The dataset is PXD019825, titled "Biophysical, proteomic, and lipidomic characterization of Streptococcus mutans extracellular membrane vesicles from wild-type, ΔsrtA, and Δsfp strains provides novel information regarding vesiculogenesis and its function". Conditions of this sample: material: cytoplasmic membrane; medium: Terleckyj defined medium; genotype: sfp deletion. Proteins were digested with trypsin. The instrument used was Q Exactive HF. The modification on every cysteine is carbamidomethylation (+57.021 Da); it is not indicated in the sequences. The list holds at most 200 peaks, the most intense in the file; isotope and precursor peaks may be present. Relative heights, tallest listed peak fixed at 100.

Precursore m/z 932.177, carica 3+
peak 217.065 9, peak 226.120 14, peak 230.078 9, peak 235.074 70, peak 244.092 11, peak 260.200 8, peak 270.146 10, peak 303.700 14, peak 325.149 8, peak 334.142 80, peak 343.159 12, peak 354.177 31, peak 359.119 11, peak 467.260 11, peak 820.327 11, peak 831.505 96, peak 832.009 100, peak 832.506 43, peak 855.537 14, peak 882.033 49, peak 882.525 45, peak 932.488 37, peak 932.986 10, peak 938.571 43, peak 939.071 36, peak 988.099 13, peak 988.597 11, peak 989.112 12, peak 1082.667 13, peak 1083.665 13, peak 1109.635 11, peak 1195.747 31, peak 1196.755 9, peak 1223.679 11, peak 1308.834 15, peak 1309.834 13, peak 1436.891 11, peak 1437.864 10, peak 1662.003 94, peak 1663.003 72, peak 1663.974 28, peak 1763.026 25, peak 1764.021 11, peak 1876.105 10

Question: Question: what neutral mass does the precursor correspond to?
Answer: Using (m/z − 1.00728) × 3, the mass is 2793.509 Da.

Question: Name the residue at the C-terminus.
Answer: The residue is lysine (K).

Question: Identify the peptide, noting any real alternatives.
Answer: M[Oxidation]SVQDNEVLTPQQIINIRPVTAAIK (prob. 99%)

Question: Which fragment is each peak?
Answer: 832.009 y15++ isotope, 831.505 y15++, 1662.003 y15, 334.142 b3, 1663.003 y15 isotope, 235.074 b2, 882.033 y16++, 938.571 y17++, 832.506 y15++ 2nd isotope, 939.071 y17++ isotope, 1195.747 y11, 354.177 int(PQQ), 1763.026 y16, 1308.834 y12, 226.120 int(PQ), 855.537 y8, 1082.667 y10, 988.099 y18++, 1309.834 y12 isotope, 1083.665 y10 isotope, 343.159 int(VQD), 1109.635 y20++, 359.119 int(DNE), 1436.891 y13, 988.597 y18++ isotope, 244.092 int(QD), 467.260 int(PQQI), 1764.021 y16 isotope, 270.146 b3-CH4SO, 1196.755 y11 isotope, 217.065 b2-H2O, 230.078 int(DN), 260.200 y2

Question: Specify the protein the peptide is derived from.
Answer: DNA-directed RNA polymerase subunit beta (rpoB, Q8DS46), residues 439 to 463.

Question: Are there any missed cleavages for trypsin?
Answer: Missed cleavages: none.